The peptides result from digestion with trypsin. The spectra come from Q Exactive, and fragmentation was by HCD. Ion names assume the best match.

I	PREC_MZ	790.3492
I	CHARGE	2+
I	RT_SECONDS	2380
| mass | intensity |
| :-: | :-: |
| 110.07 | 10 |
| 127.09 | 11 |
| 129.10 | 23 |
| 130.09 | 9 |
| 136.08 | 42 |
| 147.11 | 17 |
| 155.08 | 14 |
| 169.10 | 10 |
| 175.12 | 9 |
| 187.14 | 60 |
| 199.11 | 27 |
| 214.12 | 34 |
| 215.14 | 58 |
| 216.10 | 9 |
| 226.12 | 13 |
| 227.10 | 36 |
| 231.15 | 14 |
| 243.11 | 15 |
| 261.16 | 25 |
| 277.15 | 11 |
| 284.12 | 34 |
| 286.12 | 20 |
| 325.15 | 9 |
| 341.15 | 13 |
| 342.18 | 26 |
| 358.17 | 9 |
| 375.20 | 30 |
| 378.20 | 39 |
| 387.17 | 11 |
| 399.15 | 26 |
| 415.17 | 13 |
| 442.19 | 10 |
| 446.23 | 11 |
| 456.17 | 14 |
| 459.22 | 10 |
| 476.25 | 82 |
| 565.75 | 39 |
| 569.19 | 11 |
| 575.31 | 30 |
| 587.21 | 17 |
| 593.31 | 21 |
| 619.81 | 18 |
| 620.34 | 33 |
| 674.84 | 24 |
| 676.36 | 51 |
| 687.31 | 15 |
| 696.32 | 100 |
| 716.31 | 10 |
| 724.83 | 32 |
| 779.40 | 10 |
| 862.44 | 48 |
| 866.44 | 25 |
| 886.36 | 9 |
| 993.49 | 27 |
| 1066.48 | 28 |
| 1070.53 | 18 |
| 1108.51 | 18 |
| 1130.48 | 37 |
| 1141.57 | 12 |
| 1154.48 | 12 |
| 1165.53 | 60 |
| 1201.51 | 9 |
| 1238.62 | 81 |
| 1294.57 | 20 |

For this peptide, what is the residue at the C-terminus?
The residue is lysine (K).

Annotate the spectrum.
127.09 -> int GP-CO | 129.10 -> y1-H2O | 130.09 -> y1-NH3 | 147.11 -> y1 | 155.08 -> int GP | 199.11 -> int PE-CO | 216.10 -> int TN | 227.10 -> int PE | 261.16 -> y2 | 284.12 -> int GPE | 286.12 -> b3 | 341.15 -> int GPEG | 358.17 -> y3-NH3 | 375.20 -> y3 | 387.17 -> a4 | 399.15 -> int PEGD | 415.17 -> b4 | 459.22 -> y4-NH3 | 476.25 -> y4 | 575.31 -> y5 | 587.21 -> b6 | 676.36 -> y6 | 687.31 -> y12-H2O^2 | 696.32 -> y12^2 | 716.31 -> y13-NH3^2 | 724.83 -> y13^2 | 862.44 -> y7 | 993.49 -> y8 | 1108.51 -> y9 | 1165.53 -> y10 | 1294.57 -> y11

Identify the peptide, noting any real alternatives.
MGPEGDMWTVTNNK
Match probability: 99%

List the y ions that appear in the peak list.
y1, y2, y3, y4, y5, y6, y7, y8, y9, y10, y11, y12 and y13.

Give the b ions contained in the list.
b3, b4 and b6.